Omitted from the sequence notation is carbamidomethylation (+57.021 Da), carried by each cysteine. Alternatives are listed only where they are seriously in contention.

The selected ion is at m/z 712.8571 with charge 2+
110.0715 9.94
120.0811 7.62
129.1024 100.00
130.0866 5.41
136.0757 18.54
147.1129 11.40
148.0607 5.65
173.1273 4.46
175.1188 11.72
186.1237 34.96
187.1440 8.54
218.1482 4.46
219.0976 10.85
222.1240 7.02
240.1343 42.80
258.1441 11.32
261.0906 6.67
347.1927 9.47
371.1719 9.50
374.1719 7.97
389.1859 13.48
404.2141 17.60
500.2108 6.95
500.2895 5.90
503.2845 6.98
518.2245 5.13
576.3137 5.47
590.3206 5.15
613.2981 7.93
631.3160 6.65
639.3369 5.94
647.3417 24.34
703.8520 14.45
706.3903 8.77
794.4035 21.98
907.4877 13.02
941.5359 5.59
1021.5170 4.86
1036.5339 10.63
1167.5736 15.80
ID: EKMELFGSVGKAE
Confidence: 99%
Modified residues: none
Chemical formula: C62H101N15O21S
Calculated monoisotopic mass: 1423.7017 Da
Order taken from the database: E1-K2
Peak annotations:
y1: 148.0607
y2: 219.0976
y3: 347.1927
y4: 404.2141
y5: 503.2845
y6: 590.3206
y7: 647.3417
y8: 794.4035
y9: 907.4877
y10: 1036.5339
y11: 1167.5736
b2: 258.1441
b3: 389.1859
b4: 518.2245
b5: 631.3160
b9: 1021.5170
b12(2+): 639.3369
b2-H2O: 240.1343
b3-H2O: 371.1719
b4-H2O: 500.2108
b5-H2O: 613.2981
precursor-H2O(2+): 703.8520
GK internal: 186.1237
ME internal: 261.0906
MEL internal: 374.1719
imm F: 120.0811

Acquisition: The proteins were cleaved with trypsin.